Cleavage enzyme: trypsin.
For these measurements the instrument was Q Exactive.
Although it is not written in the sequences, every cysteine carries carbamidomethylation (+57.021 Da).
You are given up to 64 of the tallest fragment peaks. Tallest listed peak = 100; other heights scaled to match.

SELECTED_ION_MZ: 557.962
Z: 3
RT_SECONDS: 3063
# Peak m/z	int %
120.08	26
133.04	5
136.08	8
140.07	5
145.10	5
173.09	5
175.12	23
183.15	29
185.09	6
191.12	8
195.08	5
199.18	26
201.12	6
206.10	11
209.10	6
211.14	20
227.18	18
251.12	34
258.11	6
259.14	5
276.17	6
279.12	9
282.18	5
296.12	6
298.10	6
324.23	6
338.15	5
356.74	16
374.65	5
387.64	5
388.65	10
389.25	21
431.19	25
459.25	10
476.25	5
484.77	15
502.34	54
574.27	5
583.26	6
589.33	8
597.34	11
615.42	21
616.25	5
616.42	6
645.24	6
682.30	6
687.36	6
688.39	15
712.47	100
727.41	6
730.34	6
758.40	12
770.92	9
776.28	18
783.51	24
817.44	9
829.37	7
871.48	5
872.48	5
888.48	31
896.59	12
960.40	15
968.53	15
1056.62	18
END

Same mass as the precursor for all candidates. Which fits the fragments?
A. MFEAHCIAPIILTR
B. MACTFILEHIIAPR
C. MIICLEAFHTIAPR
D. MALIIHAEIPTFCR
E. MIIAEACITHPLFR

The answer is MFEAHCIAPIILTR, option A. Counting the matched b and y ions gives 17 for A, 2 for B, 2 for C, 3 for D and 2 for E.

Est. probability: 99%
Annotated peaks: 120.08 -> Imm-F | 133.04 -> Imm-C(cam) | 175.12 -> y1+ | 183.15 -> int(PI-CO) | 199.18 -> int(II-CO) | 209.10 -> int(AH) | 211.14 -> int(PI) | 227.18 -> int(II) | 251.12 -> a2+ | 259.14 -> y2-NH3+ | 276.17 -> y2+ | 279.12 -> b2+ | 282.18 -> int(IAP) | 298.10 -> int(HC) | 324.23 -> int(PII) | 338.15 -> int(EAH) | 356.74 -> y6++ | 388.65 -> b6++ | 389.25 -> y3+ | 502.34 -> y4+ | 597.34 -> y10++ | 615.42 -> y5+ | 616.25 -> b5+ | 712.47 -> y6+ | 770.92 -> y13++ | 776.28 -> b6+ | 783.51 -> y7+ | 896.59 -> y8+ | 960.40 -> b8+ | 1056.62 -> y9+